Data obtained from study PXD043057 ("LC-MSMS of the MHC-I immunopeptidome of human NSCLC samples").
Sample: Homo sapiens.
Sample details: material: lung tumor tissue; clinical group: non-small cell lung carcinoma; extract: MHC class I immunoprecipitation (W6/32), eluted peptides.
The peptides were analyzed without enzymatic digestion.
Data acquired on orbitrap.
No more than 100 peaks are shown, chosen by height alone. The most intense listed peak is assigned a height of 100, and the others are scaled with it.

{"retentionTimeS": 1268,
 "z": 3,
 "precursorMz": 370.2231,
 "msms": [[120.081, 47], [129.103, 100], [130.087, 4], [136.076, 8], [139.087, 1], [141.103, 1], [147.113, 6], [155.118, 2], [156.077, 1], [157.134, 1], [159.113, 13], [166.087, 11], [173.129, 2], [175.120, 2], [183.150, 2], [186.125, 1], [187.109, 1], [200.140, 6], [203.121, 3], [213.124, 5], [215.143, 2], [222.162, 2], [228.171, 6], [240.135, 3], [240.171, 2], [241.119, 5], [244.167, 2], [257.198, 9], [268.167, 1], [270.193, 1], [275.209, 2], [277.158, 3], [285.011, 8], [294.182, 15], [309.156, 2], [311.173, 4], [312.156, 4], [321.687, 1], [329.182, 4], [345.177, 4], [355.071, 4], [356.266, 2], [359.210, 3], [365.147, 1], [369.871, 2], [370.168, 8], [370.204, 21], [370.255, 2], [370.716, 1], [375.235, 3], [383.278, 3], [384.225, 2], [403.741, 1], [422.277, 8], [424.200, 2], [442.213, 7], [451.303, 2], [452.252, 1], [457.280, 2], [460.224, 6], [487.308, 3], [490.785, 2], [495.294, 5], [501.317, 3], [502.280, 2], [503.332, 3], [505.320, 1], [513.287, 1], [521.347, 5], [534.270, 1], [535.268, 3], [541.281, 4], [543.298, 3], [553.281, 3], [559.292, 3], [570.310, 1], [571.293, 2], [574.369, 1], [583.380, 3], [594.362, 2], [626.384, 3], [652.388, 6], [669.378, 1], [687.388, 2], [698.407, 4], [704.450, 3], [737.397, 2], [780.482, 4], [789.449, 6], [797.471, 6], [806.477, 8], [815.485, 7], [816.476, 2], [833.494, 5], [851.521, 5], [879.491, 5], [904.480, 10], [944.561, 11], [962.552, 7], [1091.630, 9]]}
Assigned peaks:
166.087: y1 +F
294.182: y2 +K
422.277: y3 +K
521.347: y4 +V
652.388: y5 +M
780.482: y6 +K
851.521: y7 +A
490.785: y8^2+ +E
329.182: b3 +KEA
457.280: b4 +K
687.388: b6 +MV
815.485: b7 +K
277.158: y2-NH3
962.552: y8-H2O
240.135: b2-H2O
241.119: b2-NH3
311.173: b3-H2O
312.156: b3-NH3
570.310: b5-H2O
571.293: b5-NH3
669.378: b6-H2O
797.471: b7-H2O
356.266: internal VKK
359.210: internal KMV
460.224: internal EAKM
487.308: internal KMVK
120.081: imm. F
Call: KEAKMVKKF, near certain
Modifications: none
Monoisotopic mass: 1107.6474 Da
Precursor mass error: +0.0 ppm
Share of listed intensity explained: 31%
Cleavages seen: 8 of 8
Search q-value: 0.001
From protein: UPF0711 protein C18orf21 (C18orf21, Q32NC0)
Location: 85-93
Organism: Homo sapiens
Order not shown by the fragments: none